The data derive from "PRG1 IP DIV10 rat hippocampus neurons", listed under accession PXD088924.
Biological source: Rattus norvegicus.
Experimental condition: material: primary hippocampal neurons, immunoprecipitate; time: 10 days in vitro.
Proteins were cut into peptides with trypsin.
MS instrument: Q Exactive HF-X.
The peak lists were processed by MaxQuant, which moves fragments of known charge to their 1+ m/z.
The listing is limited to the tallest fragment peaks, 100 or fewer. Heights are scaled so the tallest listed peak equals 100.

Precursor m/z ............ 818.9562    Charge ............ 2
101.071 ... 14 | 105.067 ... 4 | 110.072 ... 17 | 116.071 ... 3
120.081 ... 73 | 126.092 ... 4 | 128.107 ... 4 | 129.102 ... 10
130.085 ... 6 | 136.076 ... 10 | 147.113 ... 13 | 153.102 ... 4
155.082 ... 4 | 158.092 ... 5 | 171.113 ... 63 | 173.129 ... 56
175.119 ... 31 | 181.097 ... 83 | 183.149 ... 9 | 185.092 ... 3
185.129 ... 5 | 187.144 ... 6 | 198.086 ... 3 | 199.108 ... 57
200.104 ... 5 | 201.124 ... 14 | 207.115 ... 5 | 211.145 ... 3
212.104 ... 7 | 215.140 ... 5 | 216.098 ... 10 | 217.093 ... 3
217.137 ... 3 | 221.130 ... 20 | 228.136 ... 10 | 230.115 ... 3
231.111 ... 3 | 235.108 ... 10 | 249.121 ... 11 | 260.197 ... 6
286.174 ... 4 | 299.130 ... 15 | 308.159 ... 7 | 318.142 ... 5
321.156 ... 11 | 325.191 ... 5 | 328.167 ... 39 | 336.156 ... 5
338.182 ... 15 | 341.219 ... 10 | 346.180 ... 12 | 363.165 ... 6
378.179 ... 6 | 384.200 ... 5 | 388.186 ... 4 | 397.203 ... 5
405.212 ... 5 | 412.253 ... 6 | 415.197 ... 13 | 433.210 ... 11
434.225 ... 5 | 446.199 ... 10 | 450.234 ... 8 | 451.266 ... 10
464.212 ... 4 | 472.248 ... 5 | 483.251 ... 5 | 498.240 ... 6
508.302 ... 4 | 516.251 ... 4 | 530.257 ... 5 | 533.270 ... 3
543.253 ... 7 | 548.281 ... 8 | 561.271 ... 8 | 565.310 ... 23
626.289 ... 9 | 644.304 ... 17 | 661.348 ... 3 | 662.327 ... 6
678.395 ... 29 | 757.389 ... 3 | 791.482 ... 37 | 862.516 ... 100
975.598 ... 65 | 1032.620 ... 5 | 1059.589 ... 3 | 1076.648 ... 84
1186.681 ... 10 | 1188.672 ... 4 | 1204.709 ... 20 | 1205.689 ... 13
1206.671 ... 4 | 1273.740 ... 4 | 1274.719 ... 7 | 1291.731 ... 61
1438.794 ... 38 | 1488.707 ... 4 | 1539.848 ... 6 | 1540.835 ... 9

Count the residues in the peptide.
Residue count: 14.

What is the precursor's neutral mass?
From (m/z − 1.00728) × 2 we get 1635.898 Da.

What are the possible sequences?
* PTFSQTIALLNIYR (very strong)

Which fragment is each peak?
175.119 -> y1, 338.182 -> y2, 451.266 -> y3, 565.310 -> y4, 678.395 -> y5, 791.482 -> y6, 862.516 -> y7, 975.598 -> y8, 1076.648 -> y9, 1204.709 -> y10, 1291.731 -> y11, 1438.794 -> y12, 1539.848 -> y13, 199.108 -> b2, 346.180 -> b3, 433.210 -> b4, 561.271 -> b5, 158.092 -> y1-17, 321.156 -> y2-17, 548.281 -> y4-17, 1186.681 -> y10-18, 1273.740 -> y11-18, 1274.719 -> y11-17, 181.097 -> b2-18, 328.167 -> b3-18, 415.197 -> b4-18, 543.253 -> b5-18, 644.304 -> b6-18, 757.389 -> b7-18, 171.113 -> a2, 405.212 -> a4, 533.270 -> a5, 185.129 -> int(IA), 187.144 -> int(TI-28), 198.086 -> int(SQ-18), 207.115 -> int(FS-28), 212.104 -> int(QT-18), 215.140 -> int(TI), 216.098 -> int(SQ), 228.136 -> int(LN), 230.115 -> int(QT), 235.108 -> int(FS), 336.156 -> int(TFS), 341.219 -> int(LLN), 363.165 -> int(FSQ), 412.253 -> int(ALLN), 464.212 -> int(TFSQ), 101.071 -> imm(Q), 120.081 -> imm(F), 136.076 -> imm(Y)